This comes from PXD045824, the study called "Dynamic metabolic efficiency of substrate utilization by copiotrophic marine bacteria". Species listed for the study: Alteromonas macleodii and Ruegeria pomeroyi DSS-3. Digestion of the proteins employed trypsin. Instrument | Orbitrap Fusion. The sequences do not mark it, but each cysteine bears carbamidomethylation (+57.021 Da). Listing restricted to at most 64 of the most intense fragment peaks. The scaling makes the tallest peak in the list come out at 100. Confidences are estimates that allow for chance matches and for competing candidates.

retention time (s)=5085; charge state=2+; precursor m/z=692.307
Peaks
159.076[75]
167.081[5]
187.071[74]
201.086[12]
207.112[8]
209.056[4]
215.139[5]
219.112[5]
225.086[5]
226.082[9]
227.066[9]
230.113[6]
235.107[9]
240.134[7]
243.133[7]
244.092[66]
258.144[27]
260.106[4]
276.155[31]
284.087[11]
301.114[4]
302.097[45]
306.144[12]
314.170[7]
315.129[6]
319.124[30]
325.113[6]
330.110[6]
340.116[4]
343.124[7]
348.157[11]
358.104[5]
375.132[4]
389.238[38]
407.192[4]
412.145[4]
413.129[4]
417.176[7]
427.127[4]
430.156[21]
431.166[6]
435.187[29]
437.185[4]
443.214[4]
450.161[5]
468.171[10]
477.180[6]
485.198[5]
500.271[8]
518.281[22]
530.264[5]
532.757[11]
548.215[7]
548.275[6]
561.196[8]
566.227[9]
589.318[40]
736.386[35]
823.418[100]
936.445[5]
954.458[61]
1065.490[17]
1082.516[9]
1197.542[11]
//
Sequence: DADQMSFAEIEK, 0.99
Explained intensity: 82%; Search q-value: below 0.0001; Taxon: Ruegeria pomeroyi
Interpreted peaks: y7 = 823.42, a2 = 159.08, b2 = 187.07, internal DQ = 244.09, y8 = 954.46, b3 = 302.10, y5 = 589.32, y3 = 389.24, y6 = 736.39, y2 = 276.16, internal SFAE = 435.19, y2-H2O = 258.14, y4 = 518.28, b4 = 430.16, y9-NH3 = 1065.49, internal AE = 201.09, internal SFA = 306.14, internal FAE = 348.16, b3-H2O = 284.09, y10 = 1197.54, y9-H2O(2+) = 532.76, internal SF = 235.11, y9 = 1082.52, y4-H2O = 500.27, b5 = 561.20, internal SF-CO = 207.11, internal AEI = 314.17, internal EI = 243.13, internal ADQ = 315.13, y8-H2O = 936.45, internal FA = 219.11, internal EI-CO = 215.14, b4-NH3 = 413.13, internal DQM = 375.13, b4-H2O = 412.15, internal MSFA = 437.19, internal QM = 260.11, internal AEIE = 443.21